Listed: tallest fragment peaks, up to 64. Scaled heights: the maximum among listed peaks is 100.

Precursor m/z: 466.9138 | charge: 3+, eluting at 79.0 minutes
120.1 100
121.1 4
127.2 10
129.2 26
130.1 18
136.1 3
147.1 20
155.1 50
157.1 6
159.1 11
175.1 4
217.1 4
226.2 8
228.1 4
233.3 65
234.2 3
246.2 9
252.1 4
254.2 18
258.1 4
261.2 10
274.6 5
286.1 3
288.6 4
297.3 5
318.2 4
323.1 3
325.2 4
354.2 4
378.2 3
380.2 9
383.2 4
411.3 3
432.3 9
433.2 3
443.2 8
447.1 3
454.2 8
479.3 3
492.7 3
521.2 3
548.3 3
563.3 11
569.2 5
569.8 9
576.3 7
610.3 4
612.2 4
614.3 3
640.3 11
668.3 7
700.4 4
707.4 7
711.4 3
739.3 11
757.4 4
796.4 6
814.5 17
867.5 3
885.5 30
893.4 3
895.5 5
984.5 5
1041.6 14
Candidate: IFPGVAGGHMWVK
ID confidence: 0.99
Other possibilities: n/a
Mods: none
Calculated monoisotopic mass: 1397.7278 Da
Bond coverage: 11 of 12
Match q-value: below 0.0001
Source protein: 2-dehydro-3-deoxy-phosphogluconate aldolase (AB1Y20_006715, A0AB34IZ31)
Location: 162-174
Organism: Prymnesium parvum
Measured neutral mass: 1397.720 Da
Fragment assignments:
120.1 F immonium
129.2 y1-H2O
147.1 y1
159.1 W immonium
233.3 a2
246.2 y2
261.2 b2
380.2 y11(3+)
432.3 y3
433.2 y3 M+1
443.2 y8(2+)
492.7 y9(2+)
563.3 y4
569.8 y11(2+)
700.4 y5
757.4 y6
814.5 y7
885.5 y8
984.5 y9
1041.6 y10

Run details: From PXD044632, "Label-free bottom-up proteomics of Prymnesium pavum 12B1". Origin (species): Prymnesium parvum. Sample details: strain: 12B1; material: lyophilized cell pellet; extract: tryptic peptides (urea/SDS lysate). The protein sample was treated with trypsin for digestion. MS instrument: Orbitrap Fusion | fragmentation: HCD. Expect fragment mass errors of up to 0.5 m/z.